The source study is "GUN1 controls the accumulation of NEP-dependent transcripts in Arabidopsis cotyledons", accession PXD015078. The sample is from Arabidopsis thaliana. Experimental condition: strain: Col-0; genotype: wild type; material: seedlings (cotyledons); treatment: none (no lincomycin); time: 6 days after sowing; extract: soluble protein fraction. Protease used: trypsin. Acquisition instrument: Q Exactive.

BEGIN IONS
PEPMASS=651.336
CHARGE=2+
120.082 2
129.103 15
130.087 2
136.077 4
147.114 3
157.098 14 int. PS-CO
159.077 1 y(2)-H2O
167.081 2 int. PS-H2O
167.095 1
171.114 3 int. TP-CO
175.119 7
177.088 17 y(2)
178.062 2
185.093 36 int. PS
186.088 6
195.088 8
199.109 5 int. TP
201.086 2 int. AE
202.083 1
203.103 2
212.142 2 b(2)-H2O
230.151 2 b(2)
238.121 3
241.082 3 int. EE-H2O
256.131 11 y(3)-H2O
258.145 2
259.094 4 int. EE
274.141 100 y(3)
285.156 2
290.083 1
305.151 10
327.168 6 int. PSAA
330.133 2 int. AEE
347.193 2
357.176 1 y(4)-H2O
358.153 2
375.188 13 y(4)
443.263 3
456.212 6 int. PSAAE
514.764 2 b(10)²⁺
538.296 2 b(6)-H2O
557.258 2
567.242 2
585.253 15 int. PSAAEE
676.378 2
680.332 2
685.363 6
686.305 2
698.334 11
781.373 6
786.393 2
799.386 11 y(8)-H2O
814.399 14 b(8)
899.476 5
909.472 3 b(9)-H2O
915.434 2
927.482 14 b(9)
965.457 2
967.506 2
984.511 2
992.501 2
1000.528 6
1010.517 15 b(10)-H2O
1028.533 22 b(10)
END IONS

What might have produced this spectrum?
- KTPSAAEEITPSA - 99%

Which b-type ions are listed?
b2, b8, b9 and b10.